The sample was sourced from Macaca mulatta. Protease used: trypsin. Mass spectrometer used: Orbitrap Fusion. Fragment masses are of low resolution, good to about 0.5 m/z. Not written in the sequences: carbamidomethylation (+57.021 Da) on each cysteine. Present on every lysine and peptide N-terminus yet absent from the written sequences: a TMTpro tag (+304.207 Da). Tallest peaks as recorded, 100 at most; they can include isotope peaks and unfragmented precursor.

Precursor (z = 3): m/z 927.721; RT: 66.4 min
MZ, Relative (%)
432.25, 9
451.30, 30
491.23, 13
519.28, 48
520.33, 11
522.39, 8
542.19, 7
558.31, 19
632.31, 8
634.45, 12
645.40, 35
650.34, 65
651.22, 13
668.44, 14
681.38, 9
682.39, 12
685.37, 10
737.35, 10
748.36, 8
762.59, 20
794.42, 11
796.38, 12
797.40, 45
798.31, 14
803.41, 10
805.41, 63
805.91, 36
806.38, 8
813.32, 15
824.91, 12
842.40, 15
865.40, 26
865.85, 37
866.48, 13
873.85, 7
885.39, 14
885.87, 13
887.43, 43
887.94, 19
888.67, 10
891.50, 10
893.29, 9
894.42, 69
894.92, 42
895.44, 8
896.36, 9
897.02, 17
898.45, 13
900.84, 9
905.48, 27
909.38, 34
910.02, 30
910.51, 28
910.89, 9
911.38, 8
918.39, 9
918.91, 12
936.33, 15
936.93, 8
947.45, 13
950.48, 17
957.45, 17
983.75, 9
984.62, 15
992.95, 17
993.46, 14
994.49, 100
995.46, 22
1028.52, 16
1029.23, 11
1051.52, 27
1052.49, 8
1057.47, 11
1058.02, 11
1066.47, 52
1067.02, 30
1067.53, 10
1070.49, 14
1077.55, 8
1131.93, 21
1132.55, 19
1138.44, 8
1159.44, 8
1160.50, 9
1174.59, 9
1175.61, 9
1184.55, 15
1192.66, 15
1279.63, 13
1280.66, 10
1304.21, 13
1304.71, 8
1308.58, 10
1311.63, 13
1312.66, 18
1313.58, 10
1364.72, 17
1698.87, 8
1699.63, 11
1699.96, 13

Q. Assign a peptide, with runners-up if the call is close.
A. AGSNCAEGPCCENCLFMSQER (very strong, 99%)

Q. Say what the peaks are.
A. b7+ or y16++ at 994.49; y14++ at 894.42; y5+ at 650.34; b16++ at 1066.47; y4+ at 519.28; y6+ at 797.40; y13++ at 865.85; y7+ at 910.51; b8+ at 1051.52; b6+ at 865.40; b15++ at 992.95; b14++ at 936.33; y9+ at 1184.55; y6+ isotope at 798.31; y8+ at 1070.49; y5+ isotope at 651.22; b20++ at 1304.21; b4+ at 634.45; b5+ at 794.42; b16-H2O++ at 1057.47; b10+ at 1308.58; y11++ at 737.35; y3+ at 432.25; y5-H2O+ at 632.31

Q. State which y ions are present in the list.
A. y3, y4, y5, y6, y7, y8, y9, y11, y13 and y14.

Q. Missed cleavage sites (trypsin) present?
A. None.